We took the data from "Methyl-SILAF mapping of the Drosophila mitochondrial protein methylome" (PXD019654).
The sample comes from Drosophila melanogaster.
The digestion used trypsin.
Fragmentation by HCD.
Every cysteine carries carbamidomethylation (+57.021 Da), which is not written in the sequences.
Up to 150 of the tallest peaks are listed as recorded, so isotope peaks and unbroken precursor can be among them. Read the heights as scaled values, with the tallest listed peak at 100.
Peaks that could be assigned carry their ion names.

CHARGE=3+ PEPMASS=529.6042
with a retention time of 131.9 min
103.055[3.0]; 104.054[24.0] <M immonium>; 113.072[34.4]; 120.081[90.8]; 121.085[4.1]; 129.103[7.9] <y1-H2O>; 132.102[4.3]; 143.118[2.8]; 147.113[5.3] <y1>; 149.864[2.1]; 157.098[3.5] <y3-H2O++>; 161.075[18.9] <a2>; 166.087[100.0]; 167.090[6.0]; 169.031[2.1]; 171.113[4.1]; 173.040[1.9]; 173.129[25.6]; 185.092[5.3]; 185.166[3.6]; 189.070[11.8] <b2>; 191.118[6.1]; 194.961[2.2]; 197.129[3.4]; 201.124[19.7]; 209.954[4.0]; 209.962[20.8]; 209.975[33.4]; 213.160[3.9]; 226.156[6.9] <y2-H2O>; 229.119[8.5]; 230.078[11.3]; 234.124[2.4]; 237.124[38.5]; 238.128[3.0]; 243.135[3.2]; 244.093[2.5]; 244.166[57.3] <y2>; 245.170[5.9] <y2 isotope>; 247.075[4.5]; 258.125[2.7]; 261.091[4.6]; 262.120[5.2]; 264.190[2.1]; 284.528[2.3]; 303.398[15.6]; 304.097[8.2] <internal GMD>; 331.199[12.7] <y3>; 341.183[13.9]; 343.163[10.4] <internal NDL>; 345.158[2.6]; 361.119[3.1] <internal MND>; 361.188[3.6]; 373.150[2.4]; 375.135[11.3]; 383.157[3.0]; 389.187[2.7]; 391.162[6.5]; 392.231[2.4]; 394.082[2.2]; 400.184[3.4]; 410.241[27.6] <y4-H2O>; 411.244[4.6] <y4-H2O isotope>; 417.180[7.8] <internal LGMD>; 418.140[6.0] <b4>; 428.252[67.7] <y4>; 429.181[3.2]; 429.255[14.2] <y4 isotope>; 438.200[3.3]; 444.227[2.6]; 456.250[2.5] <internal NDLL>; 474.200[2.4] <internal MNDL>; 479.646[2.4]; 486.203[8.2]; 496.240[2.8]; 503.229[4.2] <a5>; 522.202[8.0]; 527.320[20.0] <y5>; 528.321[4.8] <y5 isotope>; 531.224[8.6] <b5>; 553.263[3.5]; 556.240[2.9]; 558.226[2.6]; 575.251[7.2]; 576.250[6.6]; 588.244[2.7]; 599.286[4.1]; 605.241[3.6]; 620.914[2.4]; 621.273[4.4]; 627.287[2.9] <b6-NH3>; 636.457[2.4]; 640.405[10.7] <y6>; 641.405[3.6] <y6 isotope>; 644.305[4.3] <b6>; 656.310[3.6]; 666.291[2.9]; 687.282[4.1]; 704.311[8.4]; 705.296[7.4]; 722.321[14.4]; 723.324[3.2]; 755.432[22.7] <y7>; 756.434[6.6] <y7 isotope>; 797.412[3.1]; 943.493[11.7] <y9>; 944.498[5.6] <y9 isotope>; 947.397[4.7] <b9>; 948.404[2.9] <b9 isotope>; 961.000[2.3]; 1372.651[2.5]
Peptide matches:
1) GMNDLLGMDLVPSPK (99%)
PTMs: none | Formula: C68H115N17O22S2 | Calculated monoisotopic mass: 1585.7844 Da | Mass error: +4.0 ppm | Explained intensity: 39% | Protein's organism: Drosophila melanogaster | Residues the ladder does not order: G1-M2, N3-D4, G7-M8